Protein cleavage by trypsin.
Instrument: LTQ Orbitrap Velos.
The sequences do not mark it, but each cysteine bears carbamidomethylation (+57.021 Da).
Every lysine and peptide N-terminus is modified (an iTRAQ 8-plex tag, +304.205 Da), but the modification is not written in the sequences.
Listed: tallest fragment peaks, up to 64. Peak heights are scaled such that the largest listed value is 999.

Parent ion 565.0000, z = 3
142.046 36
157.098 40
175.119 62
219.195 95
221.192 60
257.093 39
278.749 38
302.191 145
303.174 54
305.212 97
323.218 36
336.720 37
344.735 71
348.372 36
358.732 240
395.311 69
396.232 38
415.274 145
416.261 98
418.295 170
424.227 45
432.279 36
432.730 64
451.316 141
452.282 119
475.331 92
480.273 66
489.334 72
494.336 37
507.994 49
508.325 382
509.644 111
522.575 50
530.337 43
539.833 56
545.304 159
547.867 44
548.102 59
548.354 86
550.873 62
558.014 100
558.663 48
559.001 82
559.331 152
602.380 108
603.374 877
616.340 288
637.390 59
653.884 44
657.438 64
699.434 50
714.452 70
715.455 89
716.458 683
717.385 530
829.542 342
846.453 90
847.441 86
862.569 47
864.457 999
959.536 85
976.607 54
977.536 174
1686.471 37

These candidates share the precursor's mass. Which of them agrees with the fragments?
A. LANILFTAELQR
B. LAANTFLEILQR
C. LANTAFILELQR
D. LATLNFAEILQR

The answer is A, LANILFTAELQR. How many b and y ions match? 15 for A, 5 for B, 7 for C and 5 for D.

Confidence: 0.99
Fragment annotation: 175.12 y1, 303.17 y2, 305.21 cleaved tag, 416.26 y3, 418.30 b1, 432.73 y7++, 480.27 y8-H2O++, 489.33 b2, 545.30 y4, 559.00 parent-H2O+++, 559.33 parent-NH3+++, 603.37 b3, 616.34 y5, 699.43 b4-NH3, 716.46 b4, 717.39 y6, 829.54 b5, 846.45 y7-H2O, 864.46 y7, 959.54 y8-H2O, 976.61 b6, 977.54 y8